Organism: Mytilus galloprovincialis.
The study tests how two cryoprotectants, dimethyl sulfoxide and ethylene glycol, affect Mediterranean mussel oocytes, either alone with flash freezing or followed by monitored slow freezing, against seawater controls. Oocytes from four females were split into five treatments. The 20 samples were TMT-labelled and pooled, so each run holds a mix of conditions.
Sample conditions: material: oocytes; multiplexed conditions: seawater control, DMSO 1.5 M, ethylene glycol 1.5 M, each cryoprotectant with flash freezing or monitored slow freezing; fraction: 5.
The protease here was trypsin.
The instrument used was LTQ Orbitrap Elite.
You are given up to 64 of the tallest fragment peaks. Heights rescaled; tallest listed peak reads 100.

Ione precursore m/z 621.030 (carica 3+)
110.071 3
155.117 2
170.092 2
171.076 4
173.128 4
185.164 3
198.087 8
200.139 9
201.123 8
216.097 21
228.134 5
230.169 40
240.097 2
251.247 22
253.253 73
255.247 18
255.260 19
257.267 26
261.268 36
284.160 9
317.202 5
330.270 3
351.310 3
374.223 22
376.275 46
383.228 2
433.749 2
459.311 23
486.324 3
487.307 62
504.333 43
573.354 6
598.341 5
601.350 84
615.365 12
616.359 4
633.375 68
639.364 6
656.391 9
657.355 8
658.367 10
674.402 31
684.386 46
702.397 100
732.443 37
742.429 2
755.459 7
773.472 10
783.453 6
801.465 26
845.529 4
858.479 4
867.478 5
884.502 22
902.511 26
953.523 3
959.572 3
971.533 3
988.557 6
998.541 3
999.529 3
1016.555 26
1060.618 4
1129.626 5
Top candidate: [+229.1629]-SGINTVTNLVEQK[+229.1629] (99%)
Monoisotopic mass: 1860.0722 Da
Matched intensity: 73%
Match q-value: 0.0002
Protein: 60S ribosomal protein L7a (MGAL_10B087486, A0A8B6FKT0)
Protein positions: 138-150
Organism: Mytilus galloprovincialis
Residues the ladder does not order: none
Explained peaks:
mz,ion
173.13,TV-CO internal
198.09,NT-H2O internal
200.14,IN-CO internal
201.12,TV internal
216.10,NT internal
228.13,IN internal
230.17,intact tag
317.20,b1+
374.22,b2+
376.28,y1+
459.31,a3+
486.32,y2-H2O+
487.31,b3+
504.33,y2+
573.35,a4+
601.35,b4+
615.37,y3-H2O+
633.38,y3+
674.40,a5+
684.39,b5-H2O+
702.40,b5+
732.44,y4+
773.47,a6+
783.45,b6-H2O+
801.47,b6+
845.53,y5+
884.50,b7-H2O+
902.51,b7+
959.57,y6+
988.56,a8+
998.54,b8-H2O+
999.53,b8-NH3+
1016.56,b8+
1060.62,y7+